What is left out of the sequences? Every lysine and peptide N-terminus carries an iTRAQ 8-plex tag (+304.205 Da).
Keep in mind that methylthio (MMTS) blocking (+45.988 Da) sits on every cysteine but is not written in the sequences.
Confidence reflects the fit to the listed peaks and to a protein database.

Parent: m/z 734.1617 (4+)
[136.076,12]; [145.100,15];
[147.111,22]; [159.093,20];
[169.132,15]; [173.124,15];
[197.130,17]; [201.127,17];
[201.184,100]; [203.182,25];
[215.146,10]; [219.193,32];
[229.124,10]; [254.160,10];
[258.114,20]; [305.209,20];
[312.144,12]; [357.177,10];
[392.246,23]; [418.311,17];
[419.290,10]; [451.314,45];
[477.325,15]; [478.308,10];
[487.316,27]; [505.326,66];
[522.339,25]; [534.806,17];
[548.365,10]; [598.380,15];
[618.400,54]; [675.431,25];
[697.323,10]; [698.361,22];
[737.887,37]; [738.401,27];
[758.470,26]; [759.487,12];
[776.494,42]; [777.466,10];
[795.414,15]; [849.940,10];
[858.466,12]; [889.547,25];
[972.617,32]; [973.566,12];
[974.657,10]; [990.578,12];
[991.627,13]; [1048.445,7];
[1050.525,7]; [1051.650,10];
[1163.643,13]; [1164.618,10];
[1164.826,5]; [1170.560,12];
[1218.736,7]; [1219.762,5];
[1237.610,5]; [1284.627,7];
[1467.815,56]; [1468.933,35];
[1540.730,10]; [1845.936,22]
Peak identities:
ion	m/z
y1	451.314
y6++	534.806
y9++	737.887
y11++	858.466
b1	392.246
b2	505.326
b4	675.431
b5	776.494
b9	1218.736
y11-NH3++	849.940
b2-H2O	487.316
b5-H2O	758.470
b7-H2O	972.617
a2	477.325
int VEQ	357.177
Y immonium	136.076
Best candidate: SILGTLTVEQIYQDRDQFAK - probable, 90%
Chemical formula: C117[13C]14H213N33[15N]2O40; Mass error: +2.0 ppm; Intensity explained: 32%; From protein: Flotillin-2 (FLOT2, Q14254); Observed mass: 2932.618 Da

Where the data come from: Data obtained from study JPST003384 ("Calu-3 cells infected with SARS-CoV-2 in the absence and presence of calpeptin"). In terms of species, the sample is from Homo sapiens. Sample conditions: strain: Calu-3; material: cells. The peptides result from digestion with trypsin. These spectra were measured on TripleTOF 5600.